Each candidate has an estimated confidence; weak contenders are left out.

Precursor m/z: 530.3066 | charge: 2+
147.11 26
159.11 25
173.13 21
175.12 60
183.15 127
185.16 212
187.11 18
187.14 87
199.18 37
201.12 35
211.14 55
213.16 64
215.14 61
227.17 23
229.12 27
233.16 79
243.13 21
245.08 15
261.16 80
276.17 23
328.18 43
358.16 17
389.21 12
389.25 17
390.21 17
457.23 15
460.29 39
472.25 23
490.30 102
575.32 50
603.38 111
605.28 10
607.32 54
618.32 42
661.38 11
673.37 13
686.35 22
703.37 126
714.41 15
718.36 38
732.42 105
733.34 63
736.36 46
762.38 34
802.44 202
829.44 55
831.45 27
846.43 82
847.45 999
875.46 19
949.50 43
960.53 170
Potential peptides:
  VLDELTLTR - 99%
PTMs: none
Chemical formula: C46H82N12O16
Mass error: +1.4 ppm
Share of listed intensity explained: 61%
Bonds covered: 8 of 8
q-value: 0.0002
Protein match: Keratin, type I cytoskeletal 12 (KRT12, Q99456)
Protein positions: 238-246
Residues the ladder does not order: none
Ion assignments: 175.12 y1+, 276.17 y2+, 389.25 y3+, 490.30 y4+, 603.38 y5+, 732.42 y6+, 847.45 y7+, 960.53 y8+, 213.16 b2+, 328.18 b3+, 457.23 b4+, 714.41 y6-H2O+, 829.44 y7-H2O+, 472.25 y8-NH3++, 185.16 a2+, 187.14 int(LT-CO), 201.12 int(LD-CO), 215.14 int(LT), 229.12 int(LD), 243.13 int(EL), 245.08 int(DE), 358.16 int(LDE)

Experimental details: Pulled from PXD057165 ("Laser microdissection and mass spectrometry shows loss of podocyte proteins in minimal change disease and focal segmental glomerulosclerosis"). Taxon: Homo sapiens. The sample: material: kidney glomeruli (laser-microdissected, FFPE biopsy); clinical group: control (time zero kidney transplant). Cleavage enzyme: trypsin. The instrument used was Q Exactive.